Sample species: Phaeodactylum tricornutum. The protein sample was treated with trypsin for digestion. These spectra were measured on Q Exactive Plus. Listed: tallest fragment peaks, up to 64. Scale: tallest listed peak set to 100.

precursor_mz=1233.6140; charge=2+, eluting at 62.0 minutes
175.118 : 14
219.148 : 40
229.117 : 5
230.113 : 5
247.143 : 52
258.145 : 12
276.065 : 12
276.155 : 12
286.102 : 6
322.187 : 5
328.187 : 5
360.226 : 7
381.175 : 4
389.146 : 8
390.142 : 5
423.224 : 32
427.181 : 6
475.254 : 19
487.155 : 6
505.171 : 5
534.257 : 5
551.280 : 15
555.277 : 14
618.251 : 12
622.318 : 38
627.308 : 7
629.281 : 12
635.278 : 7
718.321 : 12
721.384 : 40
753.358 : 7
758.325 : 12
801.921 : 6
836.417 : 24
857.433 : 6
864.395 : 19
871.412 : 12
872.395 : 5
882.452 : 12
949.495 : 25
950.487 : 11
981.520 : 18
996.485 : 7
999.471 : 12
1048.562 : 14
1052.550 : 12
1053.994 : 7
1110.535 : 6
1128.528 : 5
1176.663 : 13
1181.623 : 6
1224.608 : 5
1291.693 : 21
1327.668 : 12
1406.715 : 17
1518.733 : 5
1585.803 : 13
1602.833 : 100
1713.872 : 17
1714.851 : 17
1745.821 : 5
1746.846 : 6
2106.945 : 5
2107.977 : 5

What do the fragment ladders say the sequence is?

Precursor (2+) at m/z 1233.6140: neutral mass 2465.213 Da.

y series from the C-terminal end, starting value H2O + H+ (19.018):
y2 276.155: +257.137 = possibly E + K, or R + T (order not shown)
y3 423.224: +147.069 = F
y4 551.280: +128.056 = Q
y5 622.318: +71.038 = A
y6 721.384: +99.066 = V
y7 836.417: +115.033 = D
y8 949.495: +113.078 = L/I
y9 1048.562: +99.067 = V
y10 1176.663: +128.101 = K
y11 1291.693: +115.030 = D
y12 1406.715: +115.022 = D
y14 1602.833: +196.118 = possibly P + V (order not shown)
Difference between MH+ and the last y ion: 863.39 = a gap (residues unknown)

The b ladder begins at 1.007 (a proton) and is read from the N-terminus:
b2 247.143: +246.136 = possibly F + V (order not shown)
b3 360.226: +113.083 = L/I
b4 475.254: +115.028 = D
b5 635.278: +160.024 = C(+57.02)
b7 864.395: +229.117 = possibly Q + T (order not shown)

Putting the steps together: [gap 246.136]LDC[Carbamidomethyl][gap 229.117][gap 196.118]DDKVLDVAQF[gap 257.137]. This is not a full sequence. I and L are not distinguished.

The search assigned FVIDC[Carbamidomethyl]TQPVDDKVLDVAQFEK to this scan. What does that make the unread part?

246.136: FV, 246.137 by calculation
229.117: TQ, 229.106 by calculation
196.118: PV, 196.121 by calculation
257.137: EK, 257.138 by calculation
The peptide's calculated mass is 2465.215 Da.

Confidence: near certain
Assigned peaks: a2 (219.148), internal ID (229.117), internal TQ (230.113), b2 (247.143), y2-H2O (258.145), internal DC[Carbamidomethyl] (276.065), y2 (276.155), internal VID (328.187), b3 (360.226), internal IDC[Carbamidomethyl] (389.146), internal C[Carbamidomethyl]TQ (390.142), y3 (423.224), internal PVDD (427.181), b4 (475.254), internal DC[Carbamidomethyl]TQ (505.171), y4-NH3 (534.257), y4 (551.280), internal PVDDK (555.277), y5 (622.318), b5 (635.278), b6-H2O (718.321), y6 (721.384), y14++ (801.921), y7 (836.417), y15-NH3++ (857.433), b7 (864.395), y8 (949.495), y17++ (996.485), y9 (1048.562), y18++ (1053.994), y19++ (1110.535), y10 (1176.663), prec-H2O++ (1224.608), y11 (1291.693), y12 (1406.715), y14-NH3 (1585.803), y14 (1602.833), y15-NH3 (1713.872), b15 (1745.821)